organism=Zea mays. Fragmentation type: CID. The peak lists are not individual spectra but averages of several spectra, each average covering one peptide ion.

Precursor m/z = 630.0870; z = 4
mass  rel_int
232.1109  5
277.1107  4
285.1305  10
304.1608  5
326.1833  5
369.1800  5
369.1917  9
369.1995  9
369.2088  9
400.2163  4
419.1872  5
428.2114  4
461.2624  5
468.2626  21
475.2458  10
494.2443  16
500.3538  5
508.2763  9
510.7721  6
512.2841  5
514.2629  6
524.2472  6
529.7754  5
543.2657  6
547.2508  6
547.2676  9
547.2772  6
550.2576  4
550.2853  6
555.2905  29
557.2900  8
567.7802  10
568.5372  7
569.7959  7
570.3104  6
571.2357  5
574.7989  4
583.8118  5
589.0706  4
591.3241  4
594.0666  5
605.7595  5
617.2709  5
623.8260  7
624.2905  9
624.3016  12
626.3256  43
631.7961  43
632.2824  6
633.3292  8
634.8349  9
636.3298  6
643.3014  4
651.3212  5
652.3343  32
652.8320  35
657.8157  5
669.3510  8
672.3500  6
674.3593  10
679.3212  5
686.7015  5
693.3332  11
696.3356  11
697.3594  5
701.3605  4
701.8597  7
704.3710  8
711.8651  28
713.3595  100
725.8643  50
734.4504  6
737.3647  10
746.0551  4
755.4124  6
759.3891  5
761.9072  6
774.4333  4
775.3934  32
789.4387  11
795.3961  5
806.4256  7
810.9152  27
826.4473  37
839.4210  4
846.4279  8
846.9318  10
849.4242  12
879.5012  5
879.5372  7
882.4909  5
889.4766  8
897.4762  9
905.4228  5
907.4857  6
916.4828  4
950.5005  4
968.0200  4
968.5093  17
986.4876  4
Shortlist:
1) FHASVHGLHFLGFVAALSASVHGR (0.99)
PTMs: none
Calculated monoisotopic mass: 2516.3189 Da
Bonds covered: 15 of 23
Marked peaks: 285.1305: b2, 304.1608: int(GFV), 369.1995: y3, 468.2626: y4, 524.2472: b5-H2O, 555.2905: y5, 623.8260: b11 2+, 626.3256: y6, 636.3298: y13 2+, 651.3212: a6, 652.3343: b12 2+, 652.8320: b12 2+ isotope, 679.3212: b6, 696.3356: y7-NH3, 713.3595: y7, 725.8643: b13 2+, 775.3934: b14 2+, 810.9152: b15 2+, 826.4473: y8, 846.4279: b16 2+, 846.9318: b16 2+ isotope, 849.4242: b8, 882.4909: y17-H2O 2+, 897.4762: y9, 950.5005: y10-H2O, 968.5093: y10, 986.4876: b9